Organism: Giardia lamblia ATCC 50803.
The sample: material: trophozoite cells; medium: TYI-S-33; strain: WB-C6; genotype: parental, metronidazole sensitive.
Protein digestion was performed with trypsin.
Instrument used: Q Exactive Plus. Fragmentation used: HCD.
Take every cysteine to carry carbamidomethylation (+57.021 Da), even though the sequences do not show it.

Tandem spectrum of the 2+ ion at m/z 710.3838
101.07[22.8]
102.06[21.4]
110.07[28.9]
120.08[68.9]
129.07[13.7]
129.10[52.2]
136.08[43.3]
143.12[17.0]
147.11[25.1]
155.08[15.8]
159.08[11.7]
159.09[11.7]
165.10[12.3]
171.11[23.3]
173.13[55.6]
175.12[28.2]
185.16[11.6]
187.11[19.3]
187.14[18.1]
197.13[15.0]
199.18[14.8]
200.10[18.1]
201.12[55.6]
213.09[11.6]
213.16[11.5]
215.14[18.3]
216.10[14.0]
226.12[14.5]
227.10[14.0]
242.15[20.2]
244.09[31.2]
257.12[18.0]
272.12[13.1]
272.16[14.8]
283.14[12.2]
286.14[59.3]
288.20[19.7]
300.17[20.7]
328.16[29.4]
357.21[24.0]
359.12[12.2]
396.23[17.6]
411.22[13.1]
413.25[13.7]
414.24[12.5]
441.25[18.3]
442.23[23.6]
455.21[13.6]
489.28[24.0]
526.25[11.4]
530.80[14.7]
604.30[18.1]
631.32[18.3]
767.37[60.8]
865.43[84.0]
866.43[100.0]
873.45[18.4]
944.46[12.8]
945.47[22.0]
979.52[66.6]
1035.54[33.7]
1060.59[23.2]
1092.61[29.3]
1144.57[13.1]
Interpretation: GAAGALLVYDVTNR (99%)
Mods: none | Error: +0.9 ppm | Share of listed intensity explained: 34% | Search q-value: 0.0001 | Neutral mass: 1418.753 Da
Explained peaks:
101.07 → a2
129.07 → b2
136.08 → Y immonium
175.12 → y1
200.10 → b3
242.15 → internal GAL
257.12 → b4
300.17 → a5
328.16 → b5
413.25 → a6
441.25 → b6
489.28 → y4
604.30 → y5
767.37 → y6
866.43 → y7
979.52 → y8
1092.61 → y9